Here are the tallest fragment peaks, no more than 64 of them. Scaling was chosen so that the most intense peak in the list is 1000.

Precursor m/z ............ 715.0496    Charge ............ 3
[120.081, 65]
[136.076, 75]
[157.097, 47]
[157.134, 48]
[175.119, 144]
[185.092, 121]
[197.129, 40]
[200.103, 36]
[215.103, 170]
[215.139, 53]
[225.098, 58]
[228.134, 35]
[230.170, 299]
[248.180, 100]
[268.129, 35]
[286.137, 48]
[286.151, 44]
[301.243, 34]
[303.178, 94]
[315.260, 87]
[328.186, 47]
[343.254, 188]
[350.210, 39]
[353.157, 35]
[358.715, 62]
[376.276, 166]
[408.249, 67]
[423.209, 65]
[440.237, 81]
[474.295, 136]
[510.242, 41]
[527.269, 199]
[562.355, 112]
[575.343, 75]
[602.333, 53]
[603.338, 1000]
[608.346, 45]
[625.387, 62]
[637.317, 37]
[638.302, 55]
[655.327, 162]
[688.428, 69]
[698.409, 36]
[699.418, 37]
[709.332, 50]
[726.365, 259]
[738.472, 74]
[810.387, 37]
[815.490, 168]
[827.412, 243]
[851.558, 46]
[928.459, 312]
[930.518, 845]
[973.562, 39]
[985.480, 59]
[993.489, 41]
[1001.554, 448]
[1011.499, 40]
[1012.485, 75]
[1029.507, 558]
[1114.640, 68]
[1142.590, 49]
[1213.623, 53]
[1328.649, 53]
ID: (+229.16)-IMEIVDAITTTAQSHQR (moderate, 80%); or (+229.16)-IMEVIDAITTTAQSHQR (very weak, 15%)
Fragment ions (best match):
m/z 175.119: y1
m/z 197.129: IT-H2O internal
m/z 200.103: AQ internal
m/z 215.103: VD internal
m/z 215.139: IT internal
m/z 225.098: SH internal
m/z 230.170: cleaved tag
m/z 286.137: VDA internal
m/z 286.151: y2-NH3
m/z 303.178: y2
m/z 315.260: a1
m/z 328.186: IVD internal
m/z 343.254: b1
m/z 353.157: QSH internal
m/z 423.209: y3-NH3
m/z 440.237: y3
m/z 474.295: b2
m/z 510.242: y4-NH3
m/z 527.269: y4
m/z 575.343: a3
m/z 603.338: b3
m/z 637.317: y5-H2O
m/z 638.302: y5-NH3
m/z 655.327: y5
m/z 698.409: b4-H2O
m/z 709.332: y6-NH3
m/z 726.365: y6
m/z 810.387: y7-NH3
m/z 815.490: b5
m/z 827.412: y7
m/z 928.459: y8
m/z 930.518: b6
m/z 973.562: a7
m/z 1001.554: b7
m/z 1011.499: y9-H2O
m/z 1012.485: y9-NH3
m/z 1029.507: y9
m/z 1114.640: b8
m/z 1142.590: y10
m/z 1213.623: y11
m/z 1328.649: y12

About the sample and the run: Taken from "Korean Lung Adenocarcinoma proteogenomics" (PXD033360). Taxon: Homo sapiens. The sample: material: lung tissue; clinical group: never-smoker lung adenocarcinoma without EGFR or ALK alteration; extract: tryptic peptides, high-pH reversed-phase fraction, global proteome; fraction: 3. Peptides were produced with trypsin as the protease. Mass spectrometer Q Exactive, fragmentation HCD.